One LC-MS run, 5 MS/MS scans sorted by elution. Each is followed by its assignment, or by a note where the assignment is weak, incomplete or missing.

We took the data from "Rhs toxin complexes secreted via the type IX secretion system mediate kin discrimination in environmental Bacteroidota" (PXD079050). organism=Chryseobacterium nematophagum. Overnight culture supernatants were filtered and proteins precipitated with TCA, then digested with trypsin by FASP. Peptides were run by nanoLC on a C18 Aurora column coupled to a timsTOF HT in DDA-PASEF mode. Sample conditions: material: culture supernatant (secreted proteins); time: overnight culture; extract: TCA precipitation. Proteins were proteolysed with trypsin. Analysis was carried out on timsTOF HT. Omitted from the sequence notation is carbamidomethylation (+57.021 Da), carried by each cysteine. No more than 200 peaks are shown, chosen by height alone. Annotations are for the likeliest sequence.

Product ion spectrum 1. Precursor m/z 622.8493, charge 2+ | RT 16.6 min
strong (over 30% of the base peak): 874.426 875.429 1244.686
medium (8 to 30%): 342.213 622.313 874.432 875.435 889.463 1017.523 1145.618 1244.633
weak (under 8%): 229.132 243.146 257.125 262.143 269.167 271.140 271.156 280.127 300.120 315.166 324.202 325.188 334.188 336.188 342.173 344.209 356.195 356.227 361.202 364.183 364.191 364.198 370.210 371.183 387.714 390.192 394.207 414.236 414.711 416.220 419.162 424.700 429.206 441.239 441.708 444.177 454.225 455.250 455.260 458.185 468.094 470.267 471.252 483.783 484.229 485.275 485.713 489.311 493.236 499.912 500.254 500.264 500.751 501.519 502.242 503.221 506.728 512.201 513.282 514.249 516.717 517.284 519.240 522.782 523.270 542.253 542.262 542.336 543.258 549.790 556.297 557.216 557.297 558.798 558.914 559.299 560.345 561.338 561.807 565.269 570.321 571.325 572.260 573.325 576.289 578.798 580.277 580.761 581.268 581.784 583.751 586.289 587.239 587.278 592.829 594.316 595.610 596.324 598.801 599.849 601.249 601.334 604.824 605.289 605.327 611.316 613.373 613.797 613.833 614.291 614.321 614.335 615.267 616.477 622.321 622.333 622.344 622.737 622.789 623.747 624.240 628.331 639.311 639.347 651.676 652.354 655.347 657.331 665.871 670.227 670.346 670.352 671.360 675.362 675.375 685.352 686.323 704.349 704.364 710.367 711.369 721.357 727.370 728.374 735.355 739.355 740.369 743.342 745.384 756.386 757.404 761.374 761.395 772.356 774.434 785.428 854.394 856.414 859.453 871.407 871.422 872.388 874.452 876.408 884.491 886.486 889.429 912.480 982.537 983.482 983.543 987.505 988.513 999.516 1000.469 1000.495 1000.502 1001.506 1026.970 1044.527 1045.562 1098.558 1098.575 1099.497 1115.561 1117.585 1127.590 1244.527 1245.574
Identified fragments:
m/z 262.14: y(2) +DK
m/z 361.20: y(3) +V
m/z 489.31: y(4) +K
m/z 560.35: y(5) +A
m/z 675.36: y(6) +D
m/z 774.43: y(7) +V
m/z 387.71: y(7) 2+
m/z 889.46: y(8) +D
m/z 1017.52: y(9) +Q
m/z 1145.62: y(10) +K
m/z 356.23: b(3) +VKQ
m/z 471.25: b(4) +D
m/z 570.32: b(5) +V
m/z 685.35: b(6) +D
m/z 756.39: b(7) +A
m/z 884.49: b(8) +K
m/z 1098.58: b(10) +VD
m/z 549.79: b(10) 2+
m/z 542.34: y(5)-H2O
m/z 757.40: y(7)-NH3
m/z 999.52: y(9)-H2O
m/z 1000.50: y(9)-NH3
m/z 500.25: y(9)-H2O 2+
m/z 500.75: y(9)-NH3 2+
m/z 1127.59: y(10)-H2O
m/z 454.23: b(4)-NH3
m/z 739.36: b(7)-NH3
m/z 613.83: precursor-H2O 2+
m/z 614.34: precursor-NH3 2+
m/z 1244.69: precursor
m/z 315.17: internal DAK
m/z 414.24: internal VDAK
m/z 458.19: internal QDVD
m/z 1001.51: y(9)-NH3 isotope
Top candidate: VKQDVDAKVDK [99%]

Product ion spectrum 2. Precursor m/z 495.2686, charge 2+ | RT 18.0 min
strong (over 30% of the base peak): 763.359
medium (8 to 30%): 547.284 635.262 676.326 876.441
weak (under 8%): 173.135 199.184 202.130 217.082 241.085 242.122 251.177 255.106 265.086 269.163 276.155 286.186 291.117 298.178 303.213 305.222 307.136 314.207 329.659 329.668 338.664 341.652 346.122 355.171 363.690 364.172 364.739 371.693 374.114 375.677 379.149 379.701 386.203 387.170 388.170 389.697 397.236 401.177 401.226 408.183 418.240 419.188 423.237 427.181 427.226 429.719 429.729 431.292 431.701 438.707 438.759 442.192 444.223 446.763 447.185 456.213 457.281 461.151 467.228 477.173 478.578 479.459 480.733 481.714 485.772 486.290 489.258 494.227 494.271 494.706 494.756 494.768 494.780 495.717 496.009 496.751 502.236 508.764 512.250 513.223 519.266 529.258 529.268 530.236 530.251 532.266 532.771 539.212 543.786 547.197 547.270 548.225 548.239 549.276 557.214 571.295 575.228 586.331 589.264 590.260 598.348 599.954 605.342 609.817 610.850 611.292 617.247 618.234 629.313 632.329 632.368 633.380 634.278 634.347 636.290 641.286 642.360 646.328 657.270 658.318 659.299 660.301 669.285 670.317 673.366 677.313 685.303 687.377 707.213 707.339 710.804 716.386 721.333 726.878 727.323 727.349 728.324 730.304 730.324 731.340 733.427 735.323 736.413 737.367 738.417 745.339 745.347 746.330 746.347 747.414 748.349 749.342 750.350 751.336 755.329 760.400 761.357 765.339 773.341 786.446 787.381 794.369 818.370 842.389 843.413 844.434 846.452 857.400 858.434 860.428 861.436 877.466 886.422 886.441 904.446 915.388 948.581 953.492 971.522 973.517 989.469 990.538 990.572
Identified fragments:
m/z 303.21: y(2) +RK
m/z 418.24: y(3) +D
m/z 547.28: y(4) +E
m/z 676.33: y(5) +E
m/z 338.66: y(5) 2+
m/z 763.36: y(6) +S
m/z 876.44: y(7) +L
m/z 314.21: b(3) +LLS
m/z 843.41: b(7)
m/z 286.19: y(2)-NH3
m/z 529.27: y(4)-H2O
m/z 530.25: y(4)-NH3
m/z 658.32: y(5)-H2O
m/z 659.30: y(5)-NH3
m/z 329.66: y(5)-H2O 2+
m/z 745.35: y(6)-H2O
m/z 746.33: y(6)-NH3
m/z 858.43: y(7)-H2O
m/z 429.72: y(7)-H2O 2+
m/z 217.08: internal SE
m/z 346.12: internal SEE
m/z 401.18: internal EDR
m/z 461.15: internal SEED
m/z 660.30: y(5)-NH3 isotope
m/z 746.35: y(6)-H2O isotope
Top candidate: LLSEEDRK [99%]

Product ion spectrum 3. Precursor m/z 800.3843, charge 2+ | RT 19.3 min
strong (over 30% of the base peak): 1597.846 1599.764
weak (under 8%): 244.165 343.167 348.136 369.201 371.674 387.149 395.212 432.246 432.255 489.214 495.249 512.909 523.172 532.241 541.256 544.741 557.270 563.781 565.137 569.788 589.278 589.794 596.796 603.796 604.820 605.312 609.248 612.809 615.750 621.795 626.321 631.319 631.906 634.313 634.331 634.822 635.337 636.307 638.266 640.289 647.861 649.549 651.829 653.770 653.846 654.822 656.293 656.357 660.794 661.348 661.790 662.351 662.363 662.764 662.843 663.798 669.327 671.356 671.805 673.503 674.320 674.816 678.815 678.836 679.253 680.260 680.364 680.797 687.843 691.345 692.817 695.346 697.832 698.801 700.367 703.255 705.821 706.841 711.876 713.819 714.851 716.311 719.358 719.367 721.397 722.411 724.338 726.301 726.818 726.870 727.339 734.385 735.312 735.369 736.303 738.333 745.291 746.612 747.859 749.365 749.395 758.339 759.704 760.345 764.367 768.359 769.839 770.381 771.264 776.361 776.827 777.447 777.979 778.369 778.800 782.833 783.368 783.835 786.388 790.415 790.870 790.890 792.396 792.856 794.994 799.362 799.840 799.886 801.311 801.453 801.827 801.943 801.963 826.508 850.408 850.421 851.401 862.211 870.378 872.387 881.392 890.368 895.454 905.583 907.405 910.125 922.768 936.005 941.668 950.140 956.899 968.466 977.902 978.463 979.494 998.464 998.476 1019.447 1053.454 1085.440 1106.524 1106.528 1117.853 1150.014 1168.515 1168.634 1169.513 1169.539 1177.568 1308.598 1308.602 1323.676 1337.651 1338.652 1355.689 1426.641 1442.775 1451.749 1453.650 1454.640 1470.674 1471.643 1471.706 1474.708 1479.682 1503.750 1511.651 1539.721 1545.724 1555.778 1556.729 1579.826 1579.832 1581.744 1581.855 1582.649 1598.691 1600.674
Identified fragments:
m/z 432.26: y(3) +KER
m/z 719.37: y(6) +ATD
m/z 850.41: y(7) +M
m/z 978.46: y(8) +Q
m/z 1106.52: y(9) +Q
m/z 1177.57: y(10) +A
m/z 589.28: y(10) 2+
m/z 1308.60: y(11) +M
m/z 1471.64: y(12) +Y
m/z 881.39: b(7)
m/z 1168.52: b(10) +ATD
m/z 1453.65: y(12)-H2O
m/z 1454.64: y(12)-NH3
m/z 727.34: y(12)-H2O 2+
m/z 640.29: b(11)-NH3 2+
m/z 395.21: a(3)
m/z 1599.76: precursor
m/z 1169.51: b(10) isotope
Top candidate: KYMAQQMATDKER [60%]

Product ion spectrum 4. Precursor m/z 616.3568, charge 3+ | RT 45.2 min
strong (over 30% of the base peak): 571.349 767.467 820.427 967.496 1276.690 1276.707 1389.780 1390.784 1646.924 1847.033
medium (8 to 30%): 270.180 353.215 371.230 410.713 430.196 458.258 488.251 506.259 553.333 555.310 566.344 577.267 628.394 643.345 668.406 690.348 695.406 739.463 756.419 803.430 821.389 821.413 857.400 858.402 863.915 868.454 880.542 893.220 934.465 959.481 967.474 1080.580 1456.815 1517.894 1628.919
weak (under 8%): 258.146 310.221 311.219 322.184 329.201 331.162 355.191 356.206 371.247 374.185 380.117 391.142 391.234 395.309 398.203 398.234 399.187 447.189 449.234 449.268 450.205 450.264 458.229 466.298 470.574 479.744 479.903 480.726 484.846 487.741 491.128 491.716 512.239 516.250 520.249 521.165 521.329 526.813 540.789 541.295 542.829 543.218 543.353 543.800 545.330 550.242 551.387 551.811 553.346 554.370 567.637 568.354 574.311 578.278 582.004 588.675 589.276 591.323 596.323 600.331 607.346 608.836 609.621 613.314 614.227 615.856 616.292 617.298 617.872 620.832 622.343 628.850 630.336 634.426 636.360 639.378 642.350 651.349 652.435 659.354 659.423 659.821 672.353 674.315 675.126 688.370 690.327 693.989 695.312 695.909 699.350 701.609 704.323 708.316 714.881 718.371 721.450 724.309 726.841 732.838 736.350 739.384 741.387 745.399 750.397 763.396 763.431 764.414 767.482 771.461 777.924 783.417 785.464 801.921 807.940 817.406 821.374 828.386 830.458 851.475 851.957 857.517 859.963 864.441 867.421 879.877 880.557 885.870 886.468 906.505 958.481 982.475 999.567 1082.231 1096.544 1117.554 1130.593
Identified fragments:
m/z 391.23: y(3) +IMK
m/z 506.26: y(4) +D
m/z 763.40: y(6) +EK
m/z 820.43: y(7) +G
m/z 410.71: y(7) 2+
m/z 967.50: y(8) +F
m/z 1080.58: y(9) +L
m/z 540.79: y(9) 2+
m/z 1276.69: y(11) +PV
m/z 1389.78: y(12) +L
m/z 695.41: y(12) 2+
m/z 1517.89: y(13) +K
m/z 1646.92: y(14) +E
m/z 458.26: b(4)
m/z 571.35: b(5) +L
m/z 668.41: b(6) +P
m/z 767.47: b(7) +V
m/z 880.54: b(8) +L
m/z 542.83: b(10) 2+ +FG
m/z 607.35: b(11) 2+ +E
m/z 1456.82: b(13) +KD
m/z 785.46: b(14) 2+ +I
m/z 488.25: y(4)-H2O
m/z 745.40: y(6)-H2O
m/z 630.34: y(11)-NH3 2+
m/z 1628.92: y(14)-H2O
m/z 553.33: b(5)-H2O
m/z 543.35: a(5)
m/z 1847.03: precursor
m/z 258.15: internal EK
m/z 371.23: internal IEK
m/z 430.20: internal GEKD
m/z 643.35: internal PVLFGE
m/z 541.30: y(9) 2+ isotope
m/z 695.91: y(12) 2+ isotope
m/z 1390.78: y(12) isotope
Top candidate: SIEKLPVLFGEKDIMK [99%]

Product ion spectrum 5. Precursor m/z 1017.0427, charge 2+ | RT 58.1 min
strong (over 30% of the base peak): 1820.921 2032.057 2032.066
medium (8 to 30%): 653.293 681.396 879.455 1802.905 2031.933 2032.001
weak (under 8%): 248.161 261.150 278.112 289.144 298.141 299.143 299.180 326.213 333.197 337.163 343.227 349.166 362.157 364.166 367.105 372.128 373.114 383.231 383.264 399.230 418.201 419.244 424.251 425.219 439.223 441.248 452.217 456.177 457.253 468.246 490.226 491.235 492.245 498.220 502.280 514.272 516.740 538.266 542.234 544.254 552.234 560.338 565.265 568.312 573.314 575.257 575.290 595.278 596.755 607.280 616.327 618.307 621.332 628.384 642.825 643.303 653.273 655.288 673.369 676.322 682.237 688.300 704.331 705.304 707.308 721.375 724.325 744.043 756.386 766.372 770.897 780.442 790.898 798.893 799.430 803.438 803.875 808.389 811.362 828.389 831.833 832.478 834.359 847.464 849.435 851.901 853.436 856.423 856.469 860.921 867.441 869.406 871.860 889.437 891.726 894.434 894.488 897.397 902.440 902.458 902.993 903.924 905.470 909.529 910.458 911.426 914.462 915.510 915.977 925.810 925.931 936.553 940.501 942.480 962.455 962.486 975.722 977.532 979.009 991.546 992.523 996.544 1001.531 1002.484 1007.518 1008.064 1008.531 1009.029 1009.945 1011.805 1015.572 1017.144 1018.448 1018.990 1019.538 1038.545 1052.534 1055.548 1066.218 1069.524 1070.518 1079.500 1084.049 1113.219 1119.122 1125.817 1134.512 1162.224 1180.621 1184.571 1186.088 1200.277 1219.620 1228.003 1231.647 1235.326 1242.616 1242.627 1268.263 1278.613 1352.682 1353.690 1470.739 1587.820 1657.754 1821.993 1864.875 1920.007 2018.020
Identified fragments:
m/z 490.23: y(5)
m/z 653.29: y(6) +Y
m/z 766.37: y(7) +L
m/z 879.46: y(8) +L
m/z 992.52: y(9) +I
m/z 1352.68: y(12) +SSW
m/z 1820.92: y(17)
m/z 1920.01: y(18) +V
m/z 424.25: b(4)
m/z 568.31: b(6) +SG
m/z 681.40: b(7) +I
m/z 853.44: y(16)-H2O 2+
m/z 1802.91: y(17)-H2O
m/z 902.46: y(17)-NH3 2+
m/z 1008.53: precursor-NH3 2+
m/z 1009.03: precursor-NH3 2+ isotope
m/z 1353.69: y(12) isotope
Top candidate: IVPNSGISSWILLYNDGGK [99%]